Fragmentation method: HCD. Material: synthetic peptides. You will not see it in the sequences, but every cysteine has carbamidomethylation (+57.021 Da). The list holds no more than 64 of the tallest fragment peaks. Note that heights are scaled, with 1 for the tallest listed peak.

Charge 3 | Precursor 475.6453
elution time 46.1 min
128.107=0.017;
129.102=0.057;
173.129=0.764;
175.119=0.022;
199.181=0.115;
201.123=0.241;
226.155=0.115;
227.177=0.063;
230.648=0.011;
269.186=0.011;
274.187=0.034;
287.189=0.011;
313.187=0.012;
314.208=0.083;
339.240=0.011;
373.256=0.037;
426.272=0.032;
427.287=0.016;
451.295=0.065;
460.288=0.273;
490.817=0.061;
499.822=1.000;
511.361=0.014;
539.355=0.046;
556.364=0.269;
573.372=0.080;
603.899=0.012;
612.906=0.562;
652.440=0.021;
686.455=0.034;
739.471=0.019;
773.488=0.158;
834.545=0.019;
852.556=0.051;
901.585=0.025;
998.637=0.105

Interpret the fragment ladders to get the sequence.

Precursor m/z = 475.6453, charge = 3+, neutral mass = 1423.914 Da.

y ions, from the C-terminus, starting at water plus a proton (19.018):
y1 175.119: +156.101 = R
y2 274.187: +99.068 = V
y3 373.256: +99.069 = V
y4 460.288: +87.032 = S
y5 573.372: +113.084 = L/I
y6 686.455: +113.083 = L/I
y7 773.488: +87.033 = S
y8 901.585: +128.097 = K
y9 998.637: +97.052 = P
Intact peptide (MH+) less the final y ion: 426.28 = an unread stretch

b series, reading in from the N-terminus, initial value a proton (1.007):
b2 201.123: +200.116 = a gap, perhaps L/I + S, or T + V
b3 314.208: +113.085 = L/I
b? 652.440: +338.232 = an unread stretch
b? 739.471: +87.031 = S
b? 852.556: +113.085 = L/I

Given the precursor mass, the b ion at 314.208 and the y ion at 998.637 break bonds that are 113.08 apart: L/I

These singly charged ions give only part of the sequence: {200.116}LLPKSLLSVVR. L stands for leucine or isoleucine, which have the same mass.

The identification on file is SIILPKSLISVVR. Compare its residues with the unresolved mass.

The gap of 200.116 is SI, calculated 200.116.
Its calculated mass is 1423.913 Da, and the precursor gives 1423.914.

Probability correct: 0.99
Assigned peaks:
- y9++, 499.82
- a2, 173.13
- y11++, 612.91
- y4, 460.29
- y10++, 556.36
- b2, 201.12
- y7, 773.49
- internal-PK, 226.16
- internal-II-CO, 199.18
- y9, 998.64
- b3, 314.21
- y5, 573.37
- y8++, 451.30
- internal-II, 227.18
- y9-H2O++, 490.82
- b8, 852.56
- internal-PKSLI, 539.36
- y3, 373.26
- y2, 274.19
- y6, 686.46
- internal-LPKS, 426.27
- y8, 901.59
- y1, 175.12
- b6, 652.44
- b7, 739.47
- b8-H2O, 834.55
- internal-PKS, 313.19
- y11-H2O++, 603.90
- internal-LPK, 339.24
- y5++, 287.19
- y4++, 230.65